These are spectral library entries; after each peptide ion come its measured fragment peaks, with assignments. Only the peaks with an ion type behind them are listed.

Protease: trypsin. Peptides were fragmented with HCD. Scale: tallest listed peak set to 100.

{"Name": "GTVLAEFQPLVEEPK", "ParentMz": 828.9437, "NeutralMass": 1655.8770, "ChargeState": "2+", "mass": [1286.657,1215.619,1086.577,922.486,921.500,811.452,601.316,568.295,553.295,502.249,484.238,439.253,424.255,373.208,371.229,358.159,355.195,353.216,343.233,314.169,310.210,276.133,258.143,244.164,240.133,226.154,213.159,211.143,201.122,201.086,185.164,185.128,183.148,159.076,157.133,147.112,141.065,129.102,120.080], "abundance": [15,13,20,18,6,68,12,28,7,17,10,11,11,5,5,7,27,5,5,7,11,13,17,39,100,10,13,17,6,9,16,15,11,6,9,7,8,15,16], "label": ["y11","y10","y9","y8-NH3","y8-H2O","y7","y5","internal-PLVEE","b6-H2O","y4","y4-H2O","internal-PLVE","b5-H2O","y3","b4","internal-VEE","y3-H2O","b4-H2O","a4","internal-LAE","internal-PLV","internal-FQ","b3","y2","b3-H2O","y2-H2O","internal-VL","internal-PL","internal-TV","internal-AE","internal-VL-CO","internal-LA","internal-PL-CO","b2","internal-LA-CO","y1","b2-H2O","y1-H2O","imm. F"]}
Certainty: confident, 99%